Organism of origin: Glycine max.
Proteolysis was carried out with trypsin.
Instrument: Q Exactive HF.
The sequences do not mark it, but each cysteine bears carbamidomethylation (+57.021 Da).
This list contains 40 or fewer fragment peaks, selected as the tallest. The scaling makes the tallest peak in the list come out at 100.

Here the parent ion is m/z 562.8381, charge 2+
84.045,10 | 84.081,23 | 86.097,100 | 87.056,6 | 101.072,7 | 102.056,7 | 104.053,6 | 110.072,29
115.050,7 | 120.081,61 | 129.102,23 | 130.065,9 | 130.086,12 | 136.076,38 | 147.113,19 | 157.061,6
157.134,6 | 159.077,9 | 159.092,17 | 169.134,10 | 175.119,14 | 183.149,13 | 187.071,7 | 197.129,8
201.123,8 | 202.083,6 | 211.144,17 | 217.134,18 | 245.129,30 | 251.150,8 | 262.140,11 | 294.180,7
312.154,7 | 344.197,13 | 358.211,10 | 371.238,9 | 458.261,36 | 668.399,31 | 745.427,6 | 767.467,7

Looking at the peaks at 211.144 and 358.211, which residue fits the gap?
They sit 147.067 apart, and that matches phenylalanine (F) (residue mass 147.068).

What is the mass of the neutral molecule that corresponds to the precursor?
Result 1123.662 Da; calc: (m/z − 1.00728) × 2.

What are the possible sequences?
LPFVPLPVDK - 0.99

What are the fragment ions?
y1 (147.113) | y2 (262.140) | y4 (458.261) | y6 (668.399) | y7 (767.467) | b2 (211.144) | b3 (358.211) | y1-H2O (129.102) | y1-NH3 (130.086) | a2 (183.149) | int. VP-CO (169.134) | int. VP (197.129) | int. PF-CO (217.134) | int. PF (245.129) | int. PVD (312.154) | int. PFV (344.197) | imm. K-NH3 (84.081) | imm. L/I (86.097) | imm. F (120.081)